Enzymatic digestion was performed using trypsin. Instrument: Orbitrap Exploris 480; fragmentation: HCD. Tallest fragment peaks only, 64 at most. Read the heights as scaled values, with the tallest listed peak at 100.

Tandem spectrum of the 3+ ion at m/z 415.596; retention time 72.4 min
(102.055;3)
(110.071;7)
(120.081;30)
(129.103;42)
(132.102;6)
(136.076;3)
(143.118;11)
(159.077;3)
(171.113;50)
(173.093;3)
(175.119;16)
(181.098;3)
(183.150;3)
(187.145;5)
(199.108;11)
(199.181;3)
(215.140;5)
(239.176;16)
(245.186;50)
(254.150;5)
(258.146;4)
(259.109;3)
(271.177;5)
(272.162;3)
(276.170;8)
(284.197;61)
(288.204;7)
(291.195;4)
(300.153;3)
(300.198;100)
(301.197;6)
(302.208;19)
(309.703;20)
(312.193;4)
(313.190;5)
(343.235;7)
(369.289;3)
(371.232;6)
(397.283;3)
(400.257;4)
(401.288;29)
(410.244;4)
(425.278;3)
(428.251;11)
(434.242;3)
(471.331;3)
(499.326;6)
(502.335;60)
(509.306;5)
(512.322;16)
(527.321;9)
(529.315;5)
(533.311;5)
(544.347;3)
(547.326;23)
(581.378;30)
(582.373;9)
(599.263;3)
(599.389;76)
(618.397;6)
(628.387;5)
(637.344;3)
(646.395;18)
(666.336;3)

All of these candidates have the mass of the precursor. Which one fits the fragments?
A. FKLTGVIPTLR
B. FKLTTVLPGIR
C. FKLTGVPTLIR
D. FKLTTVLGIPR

Option C.

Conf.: near certain
What each peak is: F immonium = 120.081, internal-TG = 159.077, internal-PT-CO = 171.113, y1 = 175.119, internal-PT-H2O = 181.098, internal-LT-CO = 187.145, internal-PT = 199.108, internal-LT = 215.140, internal-GVP = 254.150, internal-TGV = 258.146, y2-NH3 = 271.177, internal-LTG = 272.162, b2 = 276.170, y2 = 288.204, y5-H2O++ = 291.195, y5++ = 300.198, internal-PTL = 312.193, internal-KLT = 343.235, internal-LTGV = 371.232, internal-KLTG = 400.257, y3 = 401.288, internal-PTLI = 425.278, y4 = 502.335, b10-NH3++ = 527.321, b5-H2O = 529.315, b5 = 547.326, y5-H2O = 581.378, y5 = 599.389, a6 = 618.397, b6-H2O = 628.387, b6 = 646.395